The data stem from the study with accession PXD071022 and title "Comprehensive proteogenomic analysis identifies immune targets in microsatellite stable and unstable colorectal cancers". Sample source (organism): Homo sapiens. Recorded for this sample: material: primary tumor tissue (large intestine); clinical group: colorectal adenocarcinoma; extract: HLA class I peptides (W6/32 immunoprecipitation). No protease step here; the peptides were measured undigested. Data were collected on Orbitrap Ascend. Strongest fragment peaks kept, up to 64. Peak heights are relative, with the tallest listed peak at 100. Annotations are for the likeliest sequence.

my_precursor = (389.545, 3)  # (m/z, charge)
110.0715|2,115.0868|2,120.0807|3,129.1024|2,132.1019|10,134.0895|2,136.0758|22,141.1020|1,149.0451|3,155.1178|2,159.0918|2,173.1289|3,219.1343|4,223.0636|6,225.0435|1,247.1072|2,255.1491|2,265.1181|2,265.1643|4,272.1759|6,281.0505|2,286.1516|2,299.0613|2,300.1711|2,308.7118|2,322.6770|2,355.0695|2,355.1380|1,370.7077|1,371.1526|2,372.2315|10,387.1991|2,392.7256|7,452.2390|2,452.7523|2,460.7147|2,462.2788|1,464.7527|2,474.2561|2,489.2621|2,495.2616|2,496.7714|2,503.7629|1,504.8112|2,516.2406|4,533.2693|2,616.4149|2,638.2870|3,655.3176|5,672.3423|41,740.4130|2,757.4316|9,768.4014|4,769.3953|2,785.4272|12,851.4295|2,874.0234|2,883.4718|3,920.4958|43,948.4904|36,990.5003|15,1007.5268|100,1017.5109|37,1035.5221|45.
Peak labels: y1 (132.10), imm(Y) (136.08), y2 (219.13), b2 (286.15), b3 (387.20), b4 (516.24), b5-NH3 (655.32), b5 (672.34), a6 (757.43), b6-NH3 (768.40), b6 (785.43), a7 (920.50), b7 (948.49), a8 (1007.53), b8-H2O (1017.51), b8 (1035.52)
Candidates, best first: {"RETERIYSL": 0.99}
PTMs: none; Molecular formula: C50H83N15O17; Calculated monoisotopic mass: 1165.6091 Da; Share of listed intensity explained: 74%; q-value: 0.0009; Precursor neutral mass: 1165.613 Da